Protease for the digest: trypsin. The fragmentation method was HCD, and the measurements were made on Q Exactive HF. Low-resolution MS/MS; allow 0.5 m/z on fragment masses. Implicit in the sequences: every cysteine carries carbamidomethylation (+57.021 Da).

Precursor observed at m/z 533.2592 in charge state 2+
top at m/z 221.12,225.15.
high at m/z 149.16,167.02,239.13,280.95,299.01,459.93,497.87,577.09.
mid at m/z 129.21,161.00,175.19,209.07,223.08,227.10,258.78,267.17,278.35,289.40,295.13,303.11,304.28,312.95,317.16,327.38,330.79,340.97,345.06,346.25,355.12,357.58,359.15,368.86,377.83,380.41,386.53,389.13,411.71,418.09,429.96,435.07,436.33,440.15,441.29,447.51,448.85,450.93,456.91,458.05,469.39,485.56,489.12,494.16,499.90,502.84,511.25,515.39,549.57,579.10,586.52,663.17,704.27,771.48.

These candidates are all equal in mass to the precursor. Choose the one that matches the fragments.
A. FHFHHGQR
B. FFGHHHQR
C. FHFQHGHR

Choose B, FFGHHHQR. Matching b and y ions: 3 for A, 11 for B and 5 for C.

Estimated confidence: almost certain
Ion assignments: y(1) +R = 175.19, y(2) +Q = 303.11, y(3) +H = 440.15, y(4) +H = 577.09, y(6) +GH = 771.48, b(2) +FF = 295.13, b(4) +GH = 489.12, a(2) = 267.17